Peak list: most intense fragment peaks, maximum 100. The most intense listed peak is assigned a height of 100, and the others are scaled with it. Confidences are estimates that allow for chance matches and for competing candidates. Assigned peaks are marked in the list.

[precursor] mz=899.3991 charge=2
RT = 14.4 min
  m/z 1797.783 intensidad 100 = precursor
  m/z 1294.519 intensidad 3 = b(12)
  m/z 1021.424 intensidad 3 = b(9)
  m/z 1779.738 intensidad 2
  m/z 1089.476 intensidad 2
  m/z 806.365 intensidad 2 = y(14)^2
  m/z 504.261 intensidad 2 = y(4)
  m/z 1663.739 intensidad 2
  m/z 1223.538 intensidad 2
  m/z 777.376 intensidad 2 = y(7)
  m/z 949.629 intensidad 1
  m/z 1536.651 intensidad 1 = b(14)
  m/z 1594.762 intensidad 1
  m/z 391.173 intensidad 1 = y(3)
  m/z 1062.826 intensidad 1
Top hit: GEFSEAREDMAALEKD 0.90
Formula: C74H116N20O30S; Precursor error: -2.8 ppm; Matched intensity: 91%; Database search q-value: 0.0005; Observed mass: 1796.784 Da

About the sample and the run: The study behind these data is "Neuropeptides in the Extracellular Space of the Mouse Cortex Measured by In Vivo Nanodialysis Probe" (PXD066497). Sample source (organism): Mus musculus. The spectra come from peptides that were not subjected to protease digestion. Instrument = timsTOF Pro.